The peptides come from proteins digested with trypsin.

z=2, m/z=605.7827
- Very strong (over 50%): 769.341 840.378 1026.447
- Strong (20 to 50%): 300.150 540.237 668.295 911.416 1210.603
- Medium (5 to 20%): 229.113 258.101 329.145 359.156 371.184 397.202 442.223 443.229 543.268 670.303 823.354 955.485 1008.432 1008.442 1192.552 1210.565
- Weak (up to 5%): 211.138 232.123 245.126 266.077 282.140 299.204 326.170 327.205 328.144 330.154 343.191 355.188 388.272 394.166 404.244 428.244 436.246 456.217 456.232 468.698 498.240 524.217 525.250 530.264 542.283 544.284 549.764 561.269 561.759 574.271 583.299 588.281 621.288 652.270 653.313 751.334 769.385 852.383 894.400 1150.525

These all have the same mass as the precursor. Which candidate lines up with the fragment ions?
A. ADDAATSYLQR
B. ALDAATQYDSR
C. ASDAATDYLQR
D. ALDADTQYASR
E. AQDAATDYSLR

Candidate B: ALDAATQYDSR. Count the b and y ions that match: 0 for A, 10 for B, 0 for C, 5 for D and 1 for E.

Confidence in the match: 99%
Peak identities: y2-NH3 at 245.126 | b3-H2O at 282.140 | b3 at 300.150 | int(DAAT) at 359.156 | b4 at 371.184 | b5 at 442.223 | y8++ at 456.217 | y4 at 540.237 | b6 at 543.268 | y10-H2O++ at 561.269 | y10-NH3++ at 561.759 | b7-H2O at 653.313 | y5 at 668.295 | y6-H2O at 751.334 | y6 at 769.341 | y7-NH3 at 823.354 | y7 at 840.378 | y8-NH3 at 894.400 | y8 at 911.416 | y9-H2O at 1008.442 | y9 at 1026.447 | p at 1210.565